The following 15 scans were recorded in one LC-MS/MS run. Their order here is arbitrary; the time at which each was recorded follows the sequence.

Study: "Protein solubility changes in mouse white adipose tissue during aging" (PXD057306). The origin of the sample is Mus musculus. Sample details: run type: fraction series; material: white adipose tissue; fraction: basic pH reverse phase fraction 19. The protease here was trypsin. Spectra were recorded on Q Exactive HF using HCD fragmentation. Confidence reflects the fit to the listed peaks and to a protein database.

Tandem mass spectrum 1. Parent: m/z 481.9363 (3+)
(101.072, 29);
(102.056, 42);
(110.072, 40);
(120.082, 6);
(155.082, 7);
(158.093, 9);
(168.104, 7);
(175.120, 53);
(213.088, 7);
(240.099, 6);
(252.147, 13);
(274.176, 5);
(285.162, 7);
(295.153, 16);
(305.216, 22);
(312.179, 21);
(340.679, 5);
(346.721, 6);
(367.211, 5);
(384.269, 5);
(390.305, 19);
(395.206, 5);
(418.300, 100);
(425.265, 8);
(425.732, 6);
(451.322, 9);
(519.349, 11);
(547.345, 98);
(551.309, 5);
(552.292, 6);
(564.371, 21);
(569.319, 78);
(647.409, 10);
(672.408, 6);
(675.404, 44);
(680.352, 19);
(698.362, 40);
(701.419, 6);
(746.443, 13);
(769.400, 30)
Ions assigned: 101.072 is imm Q | 102.056 is imm E | 110.072 is imm H | 158.093 is y1-NH3 | 175.120 is y1 | 285.162 is y5(2+) | 295.153 is y2-NH3 | 305.216 is cleaved tag | 312.179 is y2 | 340.679 is y6-H2O(2+) | 390.305 is a1 | 395.206 is internal SGLH | 418.300 is b1 | 425.265 is y3 | 519.349 is a2 | 547.345 is b2 | 551.309 is y5-H2O | 552.292 is y5-NH3 | 569.319 is y5 | 647.409 is a3 | 675.404 is b3 | 680.352 is y6-H2O | 698.362 is y6 | 746.443 is b4 | 769.400 is y7
Best candidate: [+304.2071]-LEQAESGLHR
Confidence in the match: secure
Recorded at 13.4 min

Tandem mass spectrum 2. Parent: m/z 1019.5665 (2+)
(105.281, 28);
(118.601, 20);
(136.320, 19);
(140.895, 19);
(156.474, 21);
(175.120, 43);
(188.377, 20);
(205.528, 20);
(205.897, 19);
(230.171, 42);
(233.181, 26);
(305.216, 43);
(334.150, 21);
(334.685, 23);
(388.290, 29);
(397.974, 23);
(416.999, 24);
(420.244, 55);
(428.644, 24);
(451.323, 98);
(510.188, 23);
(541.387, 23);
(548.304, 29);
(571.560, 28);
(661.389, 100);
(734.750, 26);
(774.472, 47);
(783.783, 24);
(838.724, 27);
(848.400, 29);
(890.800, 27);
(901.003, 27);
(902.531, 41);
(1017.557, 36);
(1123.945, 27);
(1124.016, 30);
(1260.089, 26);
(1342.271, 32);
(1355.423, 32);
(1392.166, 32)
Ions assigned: 305.216 is cleaved tag | 420.244 is b1 | 451.323 is y1 | 548.304 is b2 | 661.389 is b3 | 774.472 is b4 | 902.531 is b5 | 1017.557 is b6
Best candidate: [+304.2071]-DQLIQDAAAENNK[+304.2071]
Confidence in the match: secure
Recorded at 35.8 min

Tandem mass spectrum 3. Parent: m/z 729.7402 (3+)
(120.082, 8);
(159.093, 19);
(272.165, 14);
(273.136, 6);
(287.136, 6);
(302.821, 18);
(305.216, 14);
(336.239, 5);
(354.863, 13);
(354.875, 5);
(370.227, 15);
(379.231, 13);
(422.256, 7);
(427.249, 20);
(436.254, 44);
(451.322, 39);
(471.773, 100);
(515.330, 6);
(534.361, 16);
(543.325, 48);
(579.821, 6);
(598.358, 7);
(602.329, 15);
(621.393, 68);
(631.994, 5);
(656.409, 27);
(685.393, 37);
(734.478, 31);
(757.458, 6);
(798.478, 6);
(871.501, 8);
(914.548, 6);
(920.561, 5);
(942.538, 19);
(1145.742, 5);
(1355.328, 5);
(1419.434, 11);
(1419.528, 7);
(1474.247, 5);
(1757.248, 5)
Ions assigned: 120.082 is imm F | 159.093 is imm W | 272.165 is b2(2+) | 287.136 is internal TNA | 305.216 is cleaved tag | 370.227 is b4-H2O(2+) | 379.231 is b4(2+) | 427.249 is b5-H2O(2+) | 436.254 is b5(2+) | 451.322 is y1 | 471.773 is b6(2+) | 515.330 is a2 | 534.361 is y2-CH4SO | 543.325 is b2 | 598.358 is y2 | 602.329 is b8(2+) | 621.393 is y3-CH4SO | 656.409 is b3 | 685.393 is y3 | 734.478 is y4-CH4SO | 757.458 is b4 | 798.478 is y4 | 871.501 is b5 | 914.548 is a6 | 920.561 is y5-CH4SO | 942.538 is b6
Best candidate: [+304.2071]-THITNAFNWLSM[+15.9949]K[+304.2071]
Confidence in the match: secure
Recorded at 55.3 min

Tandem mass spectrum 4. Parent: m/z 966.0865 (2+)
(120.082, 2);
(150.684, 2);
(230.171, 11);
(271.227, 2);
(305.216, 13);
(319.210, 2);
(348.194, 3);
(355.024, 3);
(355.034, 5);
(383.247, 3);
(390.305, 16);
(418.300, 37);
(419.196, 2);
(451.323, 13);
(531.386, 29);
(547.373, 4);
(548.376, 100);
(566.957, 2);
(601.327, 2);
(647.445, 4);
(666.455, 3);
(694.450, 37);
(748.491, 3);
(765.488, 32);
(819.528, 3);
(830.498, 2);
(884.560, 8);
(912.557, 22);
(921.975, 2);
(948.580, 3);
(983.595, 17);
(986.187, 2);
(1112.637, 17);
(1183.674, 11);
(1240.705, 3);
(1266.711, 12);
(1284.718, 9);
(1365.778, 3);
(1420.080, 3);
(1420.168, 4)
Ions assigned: 120.082 is imm F | 305.216 is cleaved tag | 348.194 is internal LYA | 390.305 is a1 | 418.300 is b1 | 419.196 is internal AFAE | 451.323 is y1 | 531.386 is b2 | 548.376 is y2 | 647.445 is y3 | 666.455 is a3 | 694.450 is b3 | 748.491 is y4 | 765.488 is b4 | 819.528 is y5 | 884.560 is a5 | 912.557 is b5 | 948.580 is y6 | 983.595 is b6 | 1112.637 is b7 | 1183.674 is b8 | 1266.711 is b9-H2O | 1284.718 is b9 | 1365.778 is b10-H2O
Best candidate: [+304.2071]-LLYAFAEATVPK[+304.2071]
Confidence in the match: secure
Recorded at 79.5 min

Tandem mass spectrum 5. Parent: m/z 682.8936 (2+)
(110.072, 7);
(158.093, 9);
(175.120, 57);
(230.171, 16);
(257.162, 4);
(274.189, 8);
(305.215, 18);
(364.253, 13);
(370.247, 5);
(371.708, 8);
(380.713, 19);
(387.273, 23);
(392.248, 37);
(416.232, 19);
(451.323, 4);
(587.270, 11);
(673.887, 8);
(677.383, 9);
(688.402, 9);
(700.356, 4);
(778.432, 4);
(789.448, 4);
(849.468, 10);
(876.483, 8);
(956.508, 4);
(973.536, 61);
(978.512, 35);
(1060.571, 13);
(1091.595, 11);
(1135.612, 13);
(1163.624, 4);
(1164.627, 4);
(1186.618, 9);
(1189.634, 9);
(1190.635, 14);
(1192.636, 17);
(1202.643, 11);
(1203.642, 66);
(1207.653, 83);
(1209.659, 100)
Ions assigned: 158.093 is y1-NH3 | 175.120 is y1 | 257.162 is y2-NH3 | 274.189 is y2 | 305.215 is cleaved tag | 364.253 is a1 | 370.247 is y3-NH3 | 387.273 is y3 | 392.248 is b1 | 587.270 is internal PSTTAE | 673.887 is precursor-H2O(2+) | 677.383 is b4 | 688.402 is y6 | 778.432 is b5 | 789.448 is y7 | 849.468 is b6 | 876.483 is y8 | 956.508 is y9-NH3 | 973.536 is y9 | 978.512 is b7 | 1091.595 is b8
Best candidate: [+304.2071]-SPSTTAELVR
Confidence in the match: secure
Recorded at 16.7 min

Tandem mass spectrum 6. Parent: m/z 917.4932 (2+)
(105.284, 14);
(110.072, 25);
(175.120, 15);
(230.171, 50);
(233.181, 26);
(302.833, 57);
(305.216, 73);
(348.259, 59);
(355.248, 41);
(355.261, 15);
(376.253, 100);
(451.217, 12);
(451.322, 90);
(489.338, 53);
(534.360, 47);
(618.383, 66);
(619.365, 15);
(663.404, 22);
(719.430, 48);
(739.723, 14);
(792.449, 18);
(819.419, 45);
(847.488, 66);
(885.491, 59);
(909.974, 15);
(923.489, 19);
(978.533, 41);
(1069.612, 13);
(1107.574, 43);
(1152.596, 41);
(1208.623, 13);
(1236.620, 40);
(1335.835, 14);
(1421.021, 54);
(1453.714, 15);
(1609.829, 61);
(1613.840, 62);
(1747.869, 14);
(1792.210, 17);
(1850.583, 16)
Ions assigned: 305.216 is cleaved tag | 348.259 is a1 | 376.253 is b1 | 451.322 is y1 | 489.338 is b2 | 534.360 is y2-CH4SO | 618.383 is b3 | 663.404 is y3-CH4SO | 719.430 is b4 | 792.449 is y4-CH4SO | 847.488 is b5 | 885.491 is precursor-CH4SO(2+) | 923.489 is y5-CH4SO | 978.533 is b6 | 1107.574 is b7 | 1152.596 is y7-CH4SO | 1208.623 is a8 | 1236.620 is b8
Best candidate: [+304.2071]-ALETQMEEM[+15.9949]K[+304.2071]
Confidence in the match: secure
Recorded at 29.8 min

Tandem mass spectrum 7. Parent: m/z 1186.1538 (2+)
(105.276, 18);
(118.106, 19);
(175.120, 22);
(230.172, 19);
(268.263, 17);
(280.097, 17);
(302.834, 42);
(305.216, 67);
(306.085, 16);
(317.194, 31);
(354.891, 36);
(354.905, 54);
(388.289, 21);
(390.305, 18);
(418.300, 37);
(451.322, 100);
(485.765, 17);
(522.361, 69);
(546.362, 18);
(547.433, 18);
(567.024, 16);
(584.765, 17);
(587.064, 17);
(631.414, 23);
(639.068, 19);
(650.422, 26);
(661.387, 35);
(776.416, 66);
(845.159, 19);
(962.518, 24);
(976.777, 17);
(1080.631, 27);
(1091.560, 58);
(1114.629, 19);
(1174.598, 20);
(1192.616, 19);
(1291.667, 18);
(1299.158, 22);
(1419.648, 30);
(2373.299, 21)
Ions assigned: 305.216 is cleaved tag | 390.305 is a1 | 418.300 is b1 | 451.322 is y1 | 522.361 is y2 | 546.362 is b2 | 650.422 is y3 | 661.387 is b3 | 776.416 is b4 | 962.518 is b6 | 1080.631 is y7 | 1091.560 is b7 | 1174.598 is b8-H2O | 1192.616 is b8 | 1291.667 is b9
Best candidate: [+304.2071]-LQDDSVETVTSIEQAK[+304.2071]
Confidence in the match: secure
Recorded at 53.6 min

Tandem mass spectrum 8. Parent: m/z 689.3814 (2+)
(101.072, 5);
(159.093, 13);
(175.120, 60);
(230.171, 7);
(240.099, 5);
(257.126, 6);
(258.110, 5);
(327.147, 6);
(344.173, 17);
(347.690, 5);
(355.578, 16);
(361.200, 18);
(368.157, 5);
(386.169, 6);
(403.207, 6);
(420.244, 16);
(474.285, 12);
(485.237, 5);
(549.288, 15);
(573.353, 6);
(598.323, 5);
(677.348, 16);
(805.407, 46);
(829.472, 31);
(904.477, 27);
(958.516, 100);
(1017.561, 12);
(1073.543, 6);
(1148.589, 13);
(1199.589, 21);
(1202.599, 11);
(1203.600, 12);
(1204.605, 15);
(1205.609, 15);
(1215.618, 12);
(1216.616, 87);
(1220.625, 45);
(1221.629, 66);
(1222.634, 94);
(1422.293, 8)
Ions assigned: 101.072 is imm Q | 159.093 is imm W | 175.120 is y1 | 240.099 is internal EQ-H2O | 257.126 is internal QQ | 258.110 is internal EQ | 344.173 is y2-NH3 | 361.200 is y2 | 368.157 is internal EQQ-H2O | 386.169 is internal EQQ | 420.244 is b1 | 474.285 is y3 | 485.237 is internal EQQV | 549.288 is b2 | 573.353 is y4 | 677.348 is b3 | 805.407 is b4 | 829.472 is y6 | 904.477 is b5 | 958.516 is y7 | 1017.561 is b6
Best candidate: [+304.2071]-DEQQVIWR
Confidence in the match: secure
Recorded at 23.6 min

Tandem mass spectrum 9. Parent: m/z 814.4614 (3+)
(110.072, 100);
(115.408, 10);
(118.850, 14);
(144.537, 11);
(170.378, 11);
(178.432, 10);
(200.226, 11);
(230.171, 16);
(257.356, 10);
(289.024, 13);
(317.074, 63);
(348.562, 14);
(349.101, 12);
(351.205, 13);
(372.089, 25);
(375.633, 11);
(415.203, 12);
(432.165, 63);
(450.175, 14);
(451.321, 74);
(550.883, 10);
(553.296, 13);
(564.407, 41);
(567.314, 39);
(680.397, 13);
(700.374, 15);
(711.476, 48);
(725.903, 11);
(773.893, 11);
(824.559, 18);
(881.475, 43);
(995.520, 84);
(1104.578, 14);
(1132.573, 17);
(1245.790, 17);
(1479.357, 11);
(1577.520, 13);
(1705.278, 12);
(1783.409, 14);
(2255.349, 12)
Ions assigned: 110.072 is imm H | 415.203 is internal PLGM[+15.9949] | 451.321 is y1 | 564.407 is y2 | 567.314 is b2 | 680.397 is b3 | 700.374 is b10(2+) | 711.476 is y3 | 773.893 is b11(2+) | 824.559 is y4 | 881.475 is b5 | 995.520 is b6 | 1104.578 is a7 | 1132.573 is b7 | 1245.790 is y9-CH4SO
Best candidate: [+304.2071]-FDLSNNHPLGM[+15.9949]AIFLK[+304.2071]
Confidence in the match: secure
Recorded at 74.2 min

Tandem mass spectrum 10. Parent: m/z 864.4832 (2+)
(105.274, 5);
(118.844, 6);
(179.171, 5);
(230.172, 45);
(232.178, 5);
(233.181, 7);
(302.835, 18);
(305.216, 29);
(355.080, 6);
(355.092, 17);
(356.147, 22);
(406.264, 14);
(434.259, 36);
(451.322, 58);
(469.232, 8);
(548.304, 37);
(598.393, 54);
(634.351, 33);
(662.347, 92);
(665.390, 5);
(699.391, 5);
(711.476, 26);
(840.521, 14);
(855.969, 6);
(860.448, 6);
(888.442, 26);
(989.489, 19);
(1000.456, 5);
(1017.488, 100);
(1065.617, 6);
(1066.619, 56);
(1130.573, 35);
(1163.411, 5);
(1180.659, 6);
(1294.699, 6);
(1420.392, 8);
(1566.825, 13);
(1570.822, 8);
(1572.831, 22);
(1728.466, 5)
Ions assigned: 305.216 is cleaved tag | 356.147 is internal PEE | 406.264 is a1 | 434.259 is b1 | 451.322 is y1 | 469.232 is internal PEEI | 548.304 is b2 | 598.393 is y2 | 634.351 is a3 | 662.347 is b3 | 711.476 is y3 | 840.521 is y4 | 855.969 is precursor-NH3(2+) | 860.448 is a5 | 888.442 is b5 | 989.489 is a6 | 1000.456 is b6-NH3 | 1017.488 is b6 | 1066.619 is y6 | 1130.573 is b7 | 1180.659 is y7 | 1294.699 is y8
Best candidate: [+304.2071]-ENNPEEIFK[+304.2071]
Confidence in the match: secure
Recorded at 37.0 min

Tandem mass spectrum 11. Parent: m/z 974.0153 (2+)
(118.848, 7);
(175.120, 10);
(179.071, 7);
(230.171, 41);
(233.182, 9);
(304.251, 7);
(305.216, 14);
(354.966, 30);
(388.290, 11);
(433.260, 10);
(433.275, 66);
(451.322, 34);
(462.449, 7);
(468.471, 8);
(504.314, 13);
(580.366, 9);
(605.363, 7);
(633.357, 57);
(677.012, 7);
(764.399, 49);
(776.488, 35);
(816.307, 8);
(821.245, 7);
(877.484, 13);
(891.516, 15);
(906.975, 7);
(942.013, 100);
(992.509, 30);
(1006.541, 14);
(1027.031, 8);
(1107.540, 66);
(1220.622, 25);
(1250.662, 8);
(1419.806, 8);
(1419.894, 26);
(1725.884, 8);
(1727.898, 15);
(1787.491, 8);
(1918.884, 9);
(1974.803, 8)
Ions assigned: 305.216 is cleaved tag | 433.275 is b1 | 451.322 is y1 | 504.314 is b2 | 580.366 is y2 | 605.363 is a3 | 633.357 is b3 | 764.399 is b4 | 776.488 is y4-CH4SO | 877.484 is b5 | 891.516 is y5-CH4SO | 942.013 is precursor-CH4SO(2+) | 992.509 is b6 | 1006.541 is y6-CH4SO | 1107.540 is b7 | 1220.622 is b8 | 1250.662 is y8-CH4SO
Best candidate: [+304.2071]-QAEMLDDLM[+15.9949]EK[+304.2071]
Confidence in the match: secure
Recorded at 45.1 min

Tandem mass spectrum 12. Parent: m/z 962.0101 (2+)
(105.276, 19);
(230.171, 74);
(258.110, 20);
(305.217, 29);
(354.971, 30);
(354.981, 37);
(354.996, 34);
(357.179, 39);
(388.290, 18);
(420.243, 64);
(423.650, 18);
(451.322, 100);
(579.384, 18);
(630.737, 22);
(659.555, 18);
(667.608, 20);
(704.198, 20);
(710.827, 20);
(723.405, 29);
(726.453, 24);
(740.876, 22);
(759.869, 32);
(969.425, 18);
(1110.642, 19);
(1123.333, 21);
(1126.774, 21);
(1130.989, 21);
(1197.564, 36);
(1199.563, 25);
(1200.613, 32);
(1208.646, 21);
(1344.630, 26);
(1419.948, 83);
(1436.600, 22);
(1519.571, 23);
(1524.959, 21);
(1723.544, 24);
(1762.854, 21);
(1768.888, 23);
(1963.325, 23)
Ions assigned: 305.217 is cleaved tag | 420.243 is b1 | 451.322 is y1 | 579.384 is y2 | 723.405 is b4 | 726.453 is y3 | 1197.564 is b8 | 1200.613 is y7 | 1344.630 is b9
Best candidate: [+304.2071]-DVGFSEEEFQK[+304.2071]
Confidence in the match: secure
Recorded at 43.9 min

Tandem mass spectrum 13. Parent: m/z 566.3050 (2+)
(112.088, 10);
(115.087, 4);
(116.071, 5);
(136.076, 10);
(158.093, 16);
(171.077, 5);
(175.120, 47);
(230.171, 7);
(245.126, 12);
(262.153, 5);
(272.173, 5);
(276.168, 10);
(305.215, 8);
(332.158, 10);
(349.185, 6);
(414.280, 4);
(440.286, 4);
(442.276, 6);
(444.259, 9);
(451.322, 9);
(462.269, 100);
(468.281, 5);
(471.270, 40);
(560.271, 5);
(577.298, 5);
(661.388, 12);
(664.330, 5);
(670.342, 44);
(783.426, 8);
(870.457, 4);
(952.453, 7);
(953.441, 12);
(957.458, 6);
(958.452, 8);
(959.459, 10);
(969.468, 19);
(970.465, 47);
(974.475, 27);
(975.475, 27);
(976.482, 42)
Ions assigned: 112.088 is imm R-NH3 | 136.076 is imm Y | 158.093 is y1-NH3 | 175.120 is y1 | 245.126 is y2-NH3 | 262.153 is y2 | 305.215 is cleaved tag | 332.158 is y3-NH3 | 349.185 is y3 | 440.286 is a1 | 444.259 is y4-H2O | 462.269 is y4 | 468.281 is b1 | 560.271 is y5-NH3 | 577.298 is y5 | 664.330 is y6 | 670.342 is b3 | 783.426 is b4 | 870.457 is b5
Best candidate: [+304.2071]-YSDISSR
Confidence in the match: secure
Recorded at 11.2 min

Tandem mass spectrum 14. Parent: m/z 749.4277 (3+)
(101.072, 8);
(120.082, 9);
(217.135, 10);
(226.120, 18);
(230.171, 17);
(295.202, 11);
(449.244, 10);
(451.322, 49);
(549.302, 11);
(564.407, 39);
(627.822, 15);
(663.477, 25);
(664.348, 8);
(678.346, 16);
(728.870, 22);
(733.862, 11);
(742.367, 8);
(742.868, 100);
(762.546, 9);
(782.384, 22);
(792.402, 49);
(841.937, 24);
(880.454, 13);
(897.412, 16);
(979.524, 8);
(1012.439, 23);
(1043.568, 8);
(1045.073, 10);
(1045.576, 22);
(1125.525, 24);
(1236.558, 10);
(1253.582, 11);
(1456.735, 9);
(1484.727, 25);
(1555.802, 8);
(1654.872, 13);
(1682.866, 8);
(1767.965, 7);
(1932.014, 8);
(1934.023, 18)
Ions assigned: 449.244 is b5(2+) | 451.322 is y1 | 564.407 is y2 | 627.822 is b8(2+) | 663.477 is y3 | 678.346 is b9(2+) | 733.862 is b10-H2O(2+) | 742.868 is b10(2+) | 762.546 is y4 | 792.402 is b11(2+) | 841.937 is b12(2+) | 880.454 is b5-NH3 | 979.524 is b6-NH3 | 1456.735 is a10 | 1484.727 is b10 | 1654.872 is a12 | 1682.866 is b12
Best candidate: [+304.2071]-SGRYEVEETEVVIK[+304.2071]
Confidence in the match: secure
Recorded at 34.3 min

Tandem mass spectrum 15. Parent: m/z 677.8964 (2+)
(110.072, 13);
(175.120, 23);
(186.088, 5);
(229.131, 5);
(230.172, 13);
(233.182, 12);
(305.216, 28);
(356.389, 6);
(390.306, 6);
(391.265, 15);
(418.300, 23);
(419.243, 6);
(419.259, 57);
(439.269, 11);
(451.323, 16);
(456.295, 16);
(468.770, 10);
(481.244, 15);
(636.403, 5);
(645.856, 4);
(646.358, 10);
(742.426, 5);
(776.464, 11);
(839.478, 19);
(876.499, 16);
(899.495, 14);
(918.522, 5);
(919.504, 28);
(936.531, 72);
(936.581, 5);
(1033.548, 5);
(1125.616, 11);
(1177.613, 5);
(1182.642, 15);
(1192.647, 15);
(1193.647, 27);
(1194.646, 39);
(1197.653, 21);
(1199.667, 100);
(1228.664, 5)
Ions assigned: 175.120 is y1 | 229.131 is y2-NH3 | 305.216 is cleaved tag | 391.265 is a1 | 419.259 is b1 | 439.269 is y4-NH3 | 456.295 is y4 | 468.770 is y9(2+) | 481.244 is internal PPGTQ | 742.426 is y7 | 839.478 is y8 | 899.495 is b6 | 918.522 is y9-H2O | 919.504 is y9-NH3 | 936.531 is y9
Best candidate: [+304.2071]-NPPGTQPIAR
Confidence in the match: secure
Recorded at 11.5 min